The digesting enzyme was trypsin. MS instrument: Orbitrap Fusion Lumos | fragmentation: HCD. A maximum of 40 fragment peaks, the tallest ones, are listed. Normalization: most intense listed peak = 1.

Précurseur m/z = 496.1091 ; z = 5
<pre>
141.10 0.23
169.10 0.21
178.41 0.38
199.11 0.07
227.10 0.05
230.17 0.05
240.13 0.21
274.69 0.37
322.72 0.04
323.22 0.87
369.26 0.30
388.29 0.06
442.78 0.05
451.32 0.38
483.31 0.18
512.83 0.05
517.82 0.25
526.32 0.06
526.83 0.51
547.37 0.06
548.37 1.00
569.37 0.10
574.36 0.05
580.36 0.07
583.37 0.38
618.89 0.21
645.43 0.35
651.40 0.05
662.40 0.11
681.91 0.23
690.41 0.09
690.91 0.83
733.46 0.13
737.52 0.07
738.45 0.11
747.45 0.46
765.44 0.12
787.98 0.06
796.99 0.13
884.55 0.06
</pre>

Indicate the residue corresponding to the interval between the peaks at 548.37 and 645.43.
The gap is 97.06, which matches proline (P), residue mass 97.05.

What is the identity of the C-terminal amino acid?
Lysine, written K.

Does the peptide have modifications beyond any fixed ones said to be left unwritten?
Yes, namely a TMTpro tag on the N-terminus, a TMTpro tag on K1 and a TMTpro tag on K16.

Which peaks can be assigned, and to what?
451.32 y1 +K[+304.2071] | 548.37 y2 +P | 274.69 y2²⁺ | 645.43 y3 +P | 323.22 y3²⁺ | 884.55 y6 +PAA | 442.78 y6²⁺ | 737.52 b1 +[+304.2071]-K[+304.2071] | 369.26 b1²⁺ | 483.31 b3²⁺ +PM | 526.83 b4²⁺ +S | 583.37 b5²⁺ +L | 618.89 b6²⁺ +A | 662.40 b7²⁺ +S | 690.91 b8²⁺ +G | 747.45 b9²⁺ +L | 796.99 b10²⁺ +V | 517.82 b4-H2O²⁺ | 574.36 b5-H2O²⁺ | 681.91 b8-H2O²⁺ | 738.45 b9-H2O²⁺ | 787.98 b10-H2O²⁺ | 141.10 internal PA-CO | 169.10 internal PA | 240.13 internal PAA

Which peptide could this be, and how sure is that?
{"[+304.2071]-K[+304.2071]PMSLASGLVPAAPPK[+304.2071]": "99%"}

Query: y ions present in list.
y1, y2, y3 and y6.